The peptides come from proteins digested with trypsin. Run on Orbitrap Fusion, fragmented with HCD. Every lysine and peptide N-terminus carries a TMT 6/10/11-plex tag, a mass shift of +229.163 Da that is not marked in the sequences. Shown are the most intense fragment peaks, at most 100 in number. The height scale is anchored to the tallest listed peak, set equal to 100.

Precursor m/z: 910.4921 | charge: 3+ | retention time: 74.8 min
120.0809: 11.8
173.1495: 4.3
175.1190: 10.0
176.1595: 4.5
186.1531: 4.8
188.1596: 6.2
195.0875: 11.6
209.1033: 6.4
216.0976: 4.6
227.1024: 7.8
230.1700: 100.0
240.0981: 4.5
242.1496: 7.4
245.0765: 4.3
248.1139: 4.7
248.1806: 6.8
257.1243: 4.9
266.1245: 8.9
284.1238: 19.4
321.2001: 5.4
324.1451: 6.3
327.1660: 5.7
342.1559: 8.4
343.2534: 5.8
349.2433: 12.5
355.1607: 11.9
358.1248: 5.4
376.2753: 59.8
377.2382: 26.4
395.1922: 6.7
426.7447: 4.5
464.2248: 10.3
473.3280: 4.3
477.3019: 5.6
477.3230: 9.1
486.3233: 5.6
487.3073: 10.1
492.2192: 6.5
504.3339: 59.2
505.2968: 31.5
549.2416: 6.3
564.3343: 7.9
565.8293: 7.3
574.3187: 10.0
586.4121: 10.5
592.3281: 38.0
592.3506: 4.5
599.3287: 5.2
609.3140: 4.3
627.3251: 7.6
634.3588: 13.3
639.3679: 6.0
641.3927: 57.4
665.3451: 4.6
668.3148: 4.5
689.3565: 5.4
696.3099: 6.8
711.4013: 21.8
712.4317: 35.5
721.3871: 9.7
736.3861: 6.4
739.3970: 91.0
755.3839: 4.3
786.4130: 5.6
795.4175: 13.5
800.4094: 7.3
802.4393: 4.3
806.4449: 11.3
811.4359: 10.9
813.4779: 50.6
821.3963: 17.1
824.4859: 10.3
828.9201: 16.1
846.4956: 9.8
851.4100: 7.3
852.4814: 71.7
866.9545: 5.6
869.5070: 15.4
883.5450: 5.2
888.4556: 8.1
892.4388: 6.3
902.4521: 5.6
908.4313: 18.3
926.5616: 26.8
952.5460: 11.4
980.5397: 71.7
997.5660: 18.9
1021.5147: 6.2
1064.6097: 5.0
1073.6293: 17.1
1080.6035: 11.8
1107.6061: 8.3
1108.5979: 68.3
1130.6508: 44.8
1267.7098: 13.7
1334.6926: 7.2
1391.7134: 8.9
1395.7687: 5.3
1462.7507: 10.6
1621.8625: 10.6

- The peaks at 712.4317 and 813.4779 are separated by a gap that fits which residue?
  A difference of 101.0462 is observed; it matches threonine (T), residue mass 101.0477.

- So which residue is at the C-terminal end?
  K = lysine.

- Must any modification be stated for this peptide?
  None to report.

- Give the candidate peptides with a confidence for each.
  FQSFLQQPEGAHGFLTAHQK - 99%

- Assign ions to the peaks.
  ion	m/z
intact tag	230.17
b4+	739.40
b6+	980.54
b5+	852.48
b7+	1108.60
y1+	376.28
y2+	504.33
y3+	641.39
y5+	813.48
y8+	1130.65
b3+	592.33
y4+	712.43
b2+	505.30
y6+	926.56
b1+	377.24
a4+	711.40
PEG internal	284.12
y7+	1073.63
b13++	828.92
y9+	1267.71
y9++	634.36
a1+	349.24
QPE internal	355.16
a7+	1080.60
immonium F	120.08
HG internal	195.09
a6+	952.55
y13++	811.44
b11+	1462.75
y13+	1621.86
a5+	824.49
y2-NH3+	487.31
b3-H2O+	574.32
b4-H2O+	721.39
HQ internal	266.12
b10+	1391.71
HGF internal	342.16
a3+	564.33
PE internal	227.10
LQ internal	242.15
b12++	800.41
y8++	565.83
b9+	1334.69
PEGAH internal	492.22
AH internal	209.10
PEGAHG internal	549.24
b14++	902.45
y14-NH3++	866.95
y2-H2O+	486.32
a2+	477.30
y3++	321.20
y11+	1395.77
QQ internal	257.12
QS internal	216.10